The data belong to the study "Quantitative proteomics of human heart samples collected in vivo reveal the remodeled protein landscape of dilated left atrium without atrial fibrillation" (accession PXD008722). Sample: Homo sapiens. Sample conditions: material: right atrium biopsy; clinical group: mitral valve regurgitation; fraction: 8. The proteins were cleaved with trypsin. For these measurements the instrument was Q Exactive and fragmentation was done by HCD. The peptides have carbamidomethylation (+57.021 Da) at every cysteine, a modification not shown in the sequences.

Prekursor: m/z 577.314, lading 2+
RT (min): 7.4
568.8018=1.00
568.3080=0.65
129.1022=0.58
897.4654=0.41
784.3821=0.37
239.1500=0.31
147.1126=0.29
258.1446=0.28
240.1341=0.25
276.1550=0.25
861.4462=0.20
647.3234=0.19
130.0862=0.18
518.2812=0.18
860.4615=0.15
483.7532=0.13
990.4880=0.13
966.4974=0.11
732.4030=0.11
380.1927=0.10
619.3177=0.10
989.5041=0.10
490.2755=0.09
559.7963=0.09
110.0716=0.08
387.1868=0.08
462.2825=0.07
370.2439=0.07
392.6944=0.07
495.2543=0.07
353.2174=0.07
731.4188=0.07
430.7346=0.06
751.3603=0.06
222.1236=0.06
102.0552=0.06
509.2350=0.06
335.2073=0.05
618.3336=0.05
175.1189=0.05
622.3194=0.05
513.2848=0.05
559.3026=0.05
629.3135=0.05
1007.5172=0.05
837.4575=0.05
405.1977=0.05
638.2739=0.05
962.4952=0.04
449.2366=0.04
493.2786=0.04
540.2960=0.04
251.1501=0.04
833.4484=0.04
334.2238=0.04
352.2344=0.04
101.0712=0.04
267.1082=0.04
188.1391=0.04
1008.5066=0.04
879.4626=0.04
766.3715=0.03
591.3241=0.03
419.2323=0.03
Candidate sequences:
1. LKQHLEEEK: favoured, 80%
2. LKQHELEEK: outside chance, 15%
Measured neutral mass: 1152.613 Da
Explained peaks (best match): 147.1126 (y1), 276.1550 (y2), 405.1977 (y3), 647.3234 (y5), 784.3821 (y6), 392.6944 (y6++), 370.2439 (b3), 1007.5172 (b8), 129.1022 (y1-H2O), 130.0862 (y1-NH3), 258.1446 (y2-H2O), 387.1868 (y3-H2O), 629.3135 (y5-H2O), 766.3715 (y6-H2O), 352.2344 (b3-H2O), 353.2174 (b3-NH3), 490.2755 (b4-NH3), 731.4188 (b6-H2O), 732.4030 (b6-NH3), 860.4615 (b7-H2O), 861.4462 (b7-NH3), 430.7346 (b7-H2O++), 989.5041 (b8-H2O), 990.4880 (b8-NH3), 495.2543 (b8-H2O++), 568.3080 (p-H2O++), 568.8018 (p-NH3++), 251.1501 (int HL), 380.1927 (int HLE), 509.2350 (int HLEE), 101.0712 (immonium Q), 102.0552 (immonium E), 110.0716 (immonium H)